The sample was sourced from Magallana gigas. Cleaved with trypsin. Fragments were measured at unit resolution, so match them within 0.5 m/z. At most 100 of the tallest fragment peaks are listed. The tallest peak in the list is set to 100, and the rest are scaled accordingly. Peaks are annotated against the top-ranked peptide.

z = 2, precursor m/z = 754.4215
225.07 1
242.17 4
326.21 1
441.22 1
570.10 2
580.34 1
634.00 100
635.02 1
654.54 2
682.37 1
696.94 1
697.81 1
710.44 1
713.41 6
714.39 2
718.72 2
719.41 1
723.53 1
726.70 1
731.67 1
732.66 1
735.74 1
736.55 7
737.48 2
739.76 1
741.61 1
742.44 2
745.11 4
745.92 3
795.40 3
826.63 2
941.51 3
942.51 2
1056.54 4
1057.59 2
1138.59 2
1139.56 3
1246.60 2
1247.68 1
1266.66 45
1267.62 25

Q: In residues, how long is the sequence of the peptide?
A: Its length is 13 residues.

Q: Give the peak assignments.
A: {"242.17": "b2", "634.00": "y11++", "682.37": "b6", "713.41": "y6", "714.39": "y6 iso1", "795.40": "b7", "941.51": "y8", "942.51": "y8 iso1", "1056.54": "y9", "1057.59": "y9 iso1", "1266.66": "y11", "1267.62": "y11 iso1"}

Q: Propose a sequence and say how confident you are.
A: LQPLDDLPQLLDK (99%)

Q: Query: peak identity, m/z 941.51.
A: Peak at m/z 941.51, assigned y8: the last 8 residues (DLPQLLDK), charge 1+.

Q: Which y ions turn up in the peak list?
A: y6, y8, y9 and y11.